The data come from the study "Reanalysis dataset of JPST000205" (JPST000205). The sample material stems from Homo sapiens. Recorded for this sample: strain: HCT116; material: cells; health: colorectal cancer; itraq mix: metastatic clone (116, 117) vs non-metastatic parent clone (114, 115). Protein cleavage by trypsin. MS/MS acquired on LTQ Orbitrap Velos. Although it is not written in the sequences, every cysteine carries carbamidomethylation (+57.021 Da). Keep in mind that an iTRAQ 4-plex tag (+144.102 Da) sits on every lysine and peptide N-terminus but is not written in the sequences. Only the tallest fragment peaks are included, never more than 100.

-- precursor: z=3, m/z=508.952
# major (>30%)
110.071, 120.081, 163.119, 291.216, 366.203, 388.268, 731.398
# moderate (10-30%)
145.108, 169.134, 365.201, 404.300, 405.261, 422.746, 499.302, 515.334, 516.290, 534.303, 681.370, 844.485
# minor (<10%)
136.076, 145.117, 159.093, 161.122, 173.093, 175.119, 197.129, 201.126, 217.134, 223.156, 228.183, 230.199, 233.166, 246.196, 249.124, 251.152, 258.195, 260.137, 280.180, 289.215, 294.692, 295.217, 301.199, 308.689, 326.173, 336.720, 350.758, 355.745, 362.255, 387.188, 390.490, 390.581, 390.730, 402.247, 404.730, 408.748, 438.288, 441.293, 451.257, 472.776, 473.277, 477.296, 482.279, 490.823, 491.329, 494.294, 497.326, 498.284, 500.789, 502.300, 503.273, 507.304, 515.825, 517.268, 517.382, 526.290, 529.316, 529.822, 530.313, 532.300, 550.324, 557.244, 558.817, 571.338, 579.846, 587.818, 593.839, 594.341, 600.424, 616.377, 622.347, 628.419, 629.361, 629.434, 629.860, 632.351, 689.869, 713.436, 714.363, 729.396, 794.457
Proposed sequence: RAPFDLFENK
Posterior probability: 0.99
Competing matches: nothing close
Elemental formula: C65[13C]6H109N17[15N]2O18; Theoretical neutral mass: 1523.8340 Da; Bond coverage: 6 of 9; Observed mass: 1523.834 Da
Peak labels: 120.081 (immonium F); 291.216 (y1); 308.689 (b4++); 366.203 (b5++); 405.261 (y2); 422.746 (b6++); 516.290 (y3-H2O); 534.303 (y3); 616.377 (b4); 681.370 (y4); 731.398 (b5); 794.457 (y5); 844.485 (b6)